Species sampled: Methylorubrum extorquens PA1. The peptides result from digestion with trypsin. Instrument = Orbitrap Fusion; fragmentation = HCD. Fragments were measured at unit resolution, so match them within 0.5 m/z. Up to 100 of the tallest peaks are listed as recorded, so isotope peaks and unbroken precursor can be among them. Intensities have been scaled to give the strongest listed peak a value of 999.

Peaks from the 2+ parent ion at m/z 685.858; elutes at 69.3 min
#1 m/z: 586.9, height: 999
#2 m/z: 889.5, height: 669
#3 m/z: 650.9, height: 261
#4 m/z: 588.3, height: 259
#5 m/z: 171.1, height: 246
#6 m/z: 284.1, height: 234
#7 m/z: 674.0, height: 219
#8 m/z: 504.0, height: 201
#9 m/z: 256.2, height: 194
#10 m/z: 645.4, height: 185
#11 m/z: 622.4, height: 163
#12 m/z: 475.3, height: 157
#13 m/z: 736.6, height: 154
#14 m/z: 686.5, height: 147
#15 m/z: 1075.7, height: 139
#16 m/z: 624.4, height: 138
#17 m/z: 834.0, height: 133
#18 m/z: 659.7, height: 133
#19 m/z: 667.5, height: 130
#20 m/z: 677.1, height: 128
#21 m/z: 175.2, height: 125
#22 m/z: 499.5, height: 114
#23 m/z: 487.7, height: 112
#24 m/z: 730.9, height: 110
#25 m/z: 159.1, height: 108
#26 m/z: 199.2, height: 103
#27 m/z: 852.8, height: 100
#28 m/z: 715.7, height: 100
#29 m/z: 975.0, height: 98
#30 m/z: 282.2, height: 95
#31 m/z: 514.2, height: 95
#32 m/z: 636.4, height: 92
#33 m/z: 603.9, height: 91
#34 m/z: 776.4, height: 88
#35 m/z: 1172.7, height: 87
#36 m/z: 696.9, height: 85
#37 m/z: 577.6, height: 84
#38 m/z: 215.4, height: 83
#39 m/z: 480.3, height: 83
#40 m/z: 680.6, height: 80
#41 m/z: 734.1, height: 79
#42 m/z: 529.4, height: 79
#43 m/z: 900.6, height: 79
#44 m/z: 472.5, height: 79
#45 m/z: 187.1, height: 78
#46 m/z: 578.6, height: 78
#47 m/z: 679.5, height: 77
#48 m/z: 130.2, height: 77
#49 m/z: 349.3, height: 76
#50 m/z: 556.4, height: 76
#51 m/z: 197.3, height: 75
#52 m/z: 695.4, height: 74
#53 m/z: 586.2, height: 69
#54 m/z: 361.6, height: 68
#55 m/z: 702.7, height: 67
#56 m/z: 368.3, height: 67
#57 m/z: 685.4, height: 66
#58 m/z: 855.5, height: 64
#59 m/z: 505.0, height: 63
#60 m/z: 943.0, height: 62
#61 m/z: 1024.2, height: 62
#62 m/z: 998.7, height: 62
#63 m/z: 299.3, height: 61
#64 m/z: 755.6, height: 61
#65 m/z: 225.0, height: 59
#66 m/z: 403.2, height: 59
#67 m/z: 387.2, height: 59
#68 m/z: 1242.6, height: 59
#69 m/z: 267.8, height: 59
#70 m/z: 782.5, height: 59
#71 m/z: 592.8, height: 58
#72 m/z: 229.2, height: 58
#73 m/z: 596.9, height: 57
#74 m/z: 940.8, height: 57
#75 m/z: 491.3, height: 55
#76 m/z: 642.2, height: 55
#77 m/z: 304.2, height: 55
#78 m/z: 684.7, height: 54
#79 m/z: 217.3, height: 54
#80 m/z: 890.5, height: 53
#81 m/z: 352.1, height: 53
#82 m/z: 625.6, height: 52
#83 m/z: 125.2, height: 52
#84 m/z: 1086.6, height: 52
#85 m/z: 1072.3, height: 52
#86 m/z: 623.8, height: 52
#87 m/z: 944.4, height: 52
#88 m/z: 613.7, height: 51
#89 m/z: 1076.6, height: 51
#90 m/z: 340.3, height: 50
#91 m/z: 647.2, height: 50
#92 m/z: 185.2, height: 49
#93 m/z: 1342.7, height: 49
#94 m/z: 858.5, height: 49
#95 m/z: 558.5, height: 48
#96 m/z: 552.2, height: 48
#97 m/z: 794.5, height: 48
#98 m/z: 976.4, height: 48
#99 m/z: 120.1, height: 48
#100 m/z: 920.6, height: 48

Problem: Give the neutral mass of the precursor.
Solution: Applying (m/z − 1.00728) × 2 yields 1369.701 Da.

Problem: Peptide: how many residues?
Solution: Number of residues: 12.

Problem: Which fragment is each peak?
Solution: 175.2 y(1) | 475.3 y(4) | 588.3 y(5) | 659.7 y(6) | 889.5 y(8) | 1075.7 y(9) | 1172.7 y(10) | 586.9 y(10)²⁺ | 636.4 y(11)²⁺ | 199.2 b(2) | 256.2 y(2)-H2O | 171.1 a(2) | 677.1 precursor-H2O²⁺ | 159.1 Imm-W | 890.5 y(8) isotope | 1076.6 y(9) isotope

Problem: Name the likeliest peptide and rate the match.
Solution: VVPWDDALSNVR
Estimated probability: 0.99

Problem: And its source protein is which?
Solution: 6-phosphogluconolactonase (pgl, A0AAX3WF88), residues 77 to 88.

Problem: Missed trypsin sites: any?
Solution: None.

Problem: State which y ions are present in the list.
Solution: y1, y4, y5, y6, y8, y9, y10 and y11.